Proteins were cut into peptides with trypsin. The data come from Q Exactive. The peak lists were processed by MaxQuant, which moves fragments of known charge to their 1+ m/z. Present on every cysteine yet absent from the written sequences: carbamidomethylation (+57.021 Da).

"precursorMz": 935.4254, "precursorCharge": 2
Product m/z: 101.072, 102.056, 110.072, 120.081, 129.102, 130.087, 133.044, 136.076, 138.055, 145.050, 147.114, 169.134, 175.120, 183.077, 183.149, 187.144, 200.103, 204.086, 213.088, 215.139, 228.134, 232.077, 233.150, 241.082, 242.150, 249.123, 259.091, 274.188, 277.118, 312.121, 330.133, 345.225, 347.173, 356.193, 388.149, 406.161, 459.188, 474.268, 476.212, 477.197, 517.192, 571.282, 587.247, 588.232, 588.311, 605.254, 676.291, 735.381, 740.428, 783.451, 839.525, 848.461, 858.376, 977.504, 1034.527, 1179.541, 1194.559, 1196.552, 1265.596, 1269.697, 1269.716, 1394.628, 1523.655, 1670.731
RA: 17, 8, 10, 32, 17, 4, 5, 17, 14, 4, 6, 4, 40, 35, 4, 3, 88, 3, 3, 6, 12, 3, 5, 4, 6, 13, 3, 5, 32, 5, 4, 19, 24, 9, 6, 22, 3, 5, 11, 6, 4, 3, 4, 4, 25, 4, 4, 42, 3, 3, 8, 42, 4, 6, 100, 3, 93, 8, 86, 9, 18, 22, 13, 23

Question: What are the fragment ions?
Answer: 175.12 [y1], 274.19 [y2], 345.23 [y3], 474.27 [y4], 588.31 [y5], 735.38 [y6], 848.46 [y7], 977.50 [y8], 1034.53 [y9], 1194.56 [y10], 1265.60 [y11], 1394.63 [y12], 1670.73 [y14], 200.10 [b2], 347.17 [b3], 476.21 [b4], 605.25 [b5], 676.29 [b6], 571.28 [y5-17], 183.08 [b2-17], 459.19 [b4-17], 587.25 [b5-18], 588.23 [b5-17], 232.08 [int AC], 241.08 [int EE-18], 249.12 [int FE-28], 259.09 [int EE], 277.12 [int FE], 312.12 [int EEA-18], 330.13 [int EEA], 388.15 [int FEE-18], 406.16 [int FEE], 477.20 [int FEEA], 101.07 [imm. Q], 102.06 [imm. E], 120.08 [imm. F], 133.04 [imm. C(cam)]

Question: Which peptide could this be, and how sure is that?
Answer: AQFEEACGELFNEAVR
Posterior probability: 0.99